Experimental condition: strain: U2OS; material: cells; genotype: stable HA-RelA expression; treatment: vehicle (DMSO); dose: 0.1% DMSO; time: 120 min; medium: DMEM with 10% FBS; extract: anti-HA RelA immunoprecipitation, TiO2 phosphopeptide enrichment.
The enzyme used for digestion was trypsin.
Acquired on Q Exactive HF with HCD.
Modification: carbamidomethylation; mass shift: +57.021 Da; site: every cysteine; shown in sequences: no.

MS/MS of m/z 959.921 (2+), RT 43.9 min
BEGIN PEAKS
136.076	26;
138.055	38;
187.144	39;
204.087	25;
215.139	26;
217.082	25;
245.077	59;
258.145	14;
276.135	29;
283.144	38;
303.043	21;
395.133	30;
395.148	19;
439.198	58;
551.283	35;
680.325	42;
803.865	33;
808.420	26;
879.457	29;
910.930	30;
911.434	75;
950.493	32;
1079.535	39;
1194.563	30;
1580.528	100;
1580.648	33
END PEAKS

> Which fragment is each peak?
- y4, 551.283
- y5 +E, 680.325
- y6 +K, 808.420
- y7 +A, 879.457
- y8 +A, 950.493
- y9 +E, 1079.535
- y10 +D, 1194.563
- b2 +TL, 215.139
- y2-H2O, 258.145
- y14-H3PO4++, 803.865
- a2, 187.144
- parent-H3PO4++, 910.930

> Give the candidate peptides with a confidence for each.
1. TLS(ph)DDLDEAAKEFQEK - 99%

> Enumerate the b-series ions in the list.
b2.